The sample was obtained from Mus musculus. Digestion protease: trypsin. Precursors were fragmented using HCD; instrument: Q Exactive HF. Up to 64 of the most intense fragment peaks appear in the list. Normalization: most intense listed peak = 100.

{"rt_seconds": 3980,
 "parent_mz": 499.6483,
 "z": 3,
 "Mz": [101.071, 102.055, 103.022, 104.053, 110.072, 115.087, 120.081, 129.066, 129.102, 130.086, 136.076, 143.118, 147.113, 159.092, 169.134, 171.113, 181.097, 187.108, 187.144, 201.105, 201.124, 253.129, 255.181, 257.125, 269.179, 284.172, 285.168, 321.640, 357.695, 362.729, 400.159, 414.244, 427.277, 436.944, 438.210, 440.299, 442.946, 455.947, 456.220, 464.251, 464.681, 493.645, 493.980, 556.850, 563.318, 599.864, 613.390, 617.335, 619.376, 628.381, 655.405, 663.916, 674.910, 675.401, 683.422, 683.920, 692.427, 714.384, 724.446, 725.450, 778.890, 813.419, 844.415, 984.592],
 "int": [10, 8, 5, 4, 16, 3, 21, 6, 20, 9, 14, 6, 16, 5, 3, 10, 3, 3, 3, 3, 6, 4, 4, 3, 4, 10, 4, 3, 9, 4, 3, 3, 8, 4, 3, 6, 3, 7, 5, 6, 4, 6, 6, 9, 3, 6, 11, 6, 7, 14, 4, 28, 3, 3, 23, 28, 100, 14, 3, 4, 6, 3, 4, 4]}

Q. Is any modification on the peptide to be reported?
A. No modifications to list.

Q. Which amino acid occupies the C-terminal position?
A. Lysine (K)

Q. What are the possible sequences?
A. LGTIDRIAQRIIK
Conf.: firm

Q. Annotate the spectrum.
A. 101.07 is imm(Q), 129.10 is y1-H2O, 130.09 is y1-NH3, 143.12 is a2, 147.11 is y1, 171.11 is b2, 187.14 is y3^2+, 285.17 is internal QR, 442.95 is y11^3+, 493.65 is precursor-H2O^3+, 493.98 is precursor-H2O^3+ isotope, 556.85 is y9^2+, 613.39 is y10^2+, 619.38 is b11^2+, 655.41 is y11-NH3^2+, 663.92 is y11^2+, 683.42 is y12-H2O^2+, 683.92 is y12-NH3^2+, 692.43 is y12^2+